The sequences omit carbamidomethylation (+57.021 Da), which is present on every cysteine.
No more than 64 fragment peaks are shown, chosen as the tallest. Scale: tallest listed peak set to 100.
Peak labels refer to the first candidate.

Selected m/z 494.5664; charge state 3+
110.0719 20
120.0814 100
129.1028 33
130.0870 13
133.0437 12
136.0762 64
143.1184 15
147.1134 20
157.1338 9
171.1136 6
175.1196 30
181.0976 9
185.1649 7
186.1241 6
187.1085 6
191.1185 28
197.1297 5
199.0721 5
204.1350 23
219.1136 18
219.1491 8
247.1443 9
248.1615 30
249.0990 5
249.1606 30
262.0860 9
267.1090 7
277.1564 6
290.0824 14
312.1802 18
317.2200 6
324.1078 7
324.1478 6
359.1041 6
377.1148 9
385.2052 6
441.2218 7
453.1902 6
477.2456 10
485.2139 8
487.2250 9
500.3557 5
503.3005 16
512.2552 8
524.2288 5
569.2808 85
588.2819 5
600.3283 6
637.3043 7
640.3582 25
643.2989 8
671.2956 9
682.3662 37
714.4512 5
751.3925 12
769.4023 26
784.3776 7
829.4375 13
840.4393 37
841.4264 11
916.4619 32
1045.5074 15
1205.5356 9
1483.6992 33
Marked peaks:
110.07 → imm. H
120.08 → imm. F
133.04 → imm. C(cam)
136.08 → imm. Y
143.12 → internal-LG-CO
171.11 → internal-LG
175.12 → y1+
249.10 → internal-EH-H2O
249.16 → a2+
262.09 → internal-CE-CO
267.11 → internal-EH
277.16 → b2+
290.08 → internal-CE
312.18 → y2+
359.10 → internal-CES-H2O
377.11 → internal-CES
441.22 → y3+
512.26 → y4+
569.28 → y5+
682.37 → y6+
829.44 → y7+
916.46 → y8+
1045.51 → y9+
1205.54 → y10+
Proposed sequence: IYCESFLGAEHR (prob. 98%)
Theoretical neutral mass: 1480.6769 Da; Precursor error: +0.3 ppm; Bond coverage: 10 of 11; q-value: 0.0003

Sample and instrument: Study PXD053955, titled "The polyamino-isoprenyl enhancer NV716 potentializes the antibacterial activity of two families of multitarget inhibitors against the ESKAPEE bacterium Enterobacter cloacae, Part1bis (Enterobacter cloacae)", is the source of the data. Sampled organism(s): Enterobacter cloacae. Experimental condition: strain: ATCC 23355; material: cell lysate; extract: streptavidin enrichment of click-labelled proteins. The protease used was trypsin. Mass spectrometer: Q Exactive Plus. The software merged each recognised isotope cluster into one peak at charge 1.